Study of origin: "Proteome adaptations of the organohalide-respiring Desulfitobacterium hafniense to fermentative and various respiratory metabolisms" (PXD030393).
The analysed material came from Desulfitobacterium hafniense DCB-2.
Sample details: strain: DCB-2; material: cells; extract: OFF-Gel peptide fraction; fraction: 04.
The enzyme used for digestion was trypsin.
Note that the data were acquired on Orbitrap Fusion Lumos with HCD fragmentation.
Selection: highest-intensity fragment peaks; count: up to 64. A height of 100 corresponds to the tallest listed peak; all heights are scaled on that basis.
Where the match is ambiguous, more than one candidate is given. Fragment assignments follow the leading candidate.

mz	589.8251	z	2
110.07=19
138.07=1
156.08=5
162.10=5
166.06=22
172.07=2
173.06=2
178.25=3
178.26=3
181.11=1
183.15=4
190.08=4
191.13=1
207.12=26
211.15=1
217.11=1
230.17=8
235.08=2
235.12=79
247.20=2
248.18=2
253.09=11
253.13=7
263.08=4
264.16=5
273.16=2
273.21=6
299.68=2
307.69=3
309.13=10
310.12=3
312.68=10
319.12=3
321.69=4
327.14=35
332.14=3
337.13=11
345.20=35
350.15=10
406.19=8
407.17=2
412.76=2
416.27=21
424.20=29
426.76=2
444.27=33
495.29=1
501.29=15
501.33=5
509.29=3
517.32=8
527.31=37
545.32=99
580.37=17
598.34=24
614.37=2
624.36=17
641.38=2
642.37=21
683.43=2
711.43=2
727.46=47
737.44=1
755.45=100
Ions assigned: y2 +NG 190.08, y3 +H 327.14, y4 +P 424.20, b1 +[+229.1629]-D 345.20, b2 +V 444.27, b3 +T 545.32, b4 +P 642.37, b5 +I 755.45, b7^2 +PH 495.29, y2-H2O 172.07, y2-NH3 173.06, y3-H2O 309.13, y3-NH3 310.12, y4-H2O 406.19, y4-NH3 407.17, b3-H2O 527.31, b4-H2O 624.36, b5-H2O 737.44, a2 416.27, a3 517.32, a4 614.37, a5 727.46, int(PI-CO) 183.15, int(PH-CO) 207.12, int(PI) 211.15, int(PH) 235.12, imm. H 110.07, cleaved tag 230.17
Matches:
1. [+229.1629]-DVTPIPHNG 99%
Modified residues: a TMT 6/10/11-plex tag on the N-terminus
Formula: C49[13C]4H84N13[15N]O16
Share of listed intensity explained: 76%
Cleavages seen: 7 of 8
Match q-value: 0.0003
Species: Desulfitobacterium hafniense
Measured neutral mass: 1177.636 Da
Cleavage: one end was not made by the enzyme
Order not shown by the fragments: N8-G9